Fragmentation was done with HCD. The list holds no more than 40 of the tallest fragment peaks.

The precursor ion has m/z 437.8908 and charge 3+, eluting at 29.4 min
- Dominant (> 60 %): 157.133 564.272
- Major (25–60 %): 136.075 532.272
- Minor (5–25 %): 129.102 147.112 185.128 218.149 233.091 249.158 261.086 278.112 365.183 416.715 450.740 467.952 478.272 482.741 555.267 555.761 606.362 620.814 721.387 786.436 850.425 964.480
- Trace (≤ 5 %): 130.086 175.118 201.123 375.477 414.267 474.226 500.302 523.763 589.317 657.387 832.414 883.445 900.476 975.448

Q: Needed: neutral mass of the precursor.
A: The expression (m/z − 1.00728) × 3 evaluates to 1310.651 Da.

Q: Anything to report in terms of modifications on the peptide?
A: Yes, report oxidation on M9.

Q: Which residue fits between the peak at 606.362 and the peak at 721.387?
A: The match is aspartate (D): gap 115.025, residue mass 115.027.

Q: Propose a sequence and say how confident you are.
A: AIYNEDKLM[Oxidation]AK [very strong]

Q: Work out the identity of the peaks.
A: y1 at 147.112, y2 at 218.149, y3 at 365.183, y4 at 478.272, y5 at 606.362, y6 at 721.387, y7 at 850.425, y8 at 964.480, y8^2+ at 482.741, y9^2+ at 564.272, y10^2+ at 620.814, b2 at 185.128, y1-18 at 129.102, y1-17 at 130.086, y2-17 at 201.123, y4-64 at 414.267, y6-64 at 657.387, y7-64 at 786.436, y7-18 at 832.414, y7-18^2+ at 416.715, y8-64 at 900.476, y8-64^2+ at 450.740, y8-17^2+ at 474.226, y9-64^2+ at 532.272, y9-18^2+ at 555.267, y9-17^2+ at 555.761, a2 at 157.133, int. YN at 278.112, imm Y at 136.075

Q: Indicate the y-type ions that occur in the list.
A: y1, y2, y3, y4, y5, y6, y7, y8, y9 and y10.

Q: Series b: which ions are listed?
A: b2.

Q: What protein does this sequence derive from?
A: POTE ankyrin domain family member B2 (POTEB2, H3BUK9), residues 209 to 219; number of other genes with the same peptide: 10.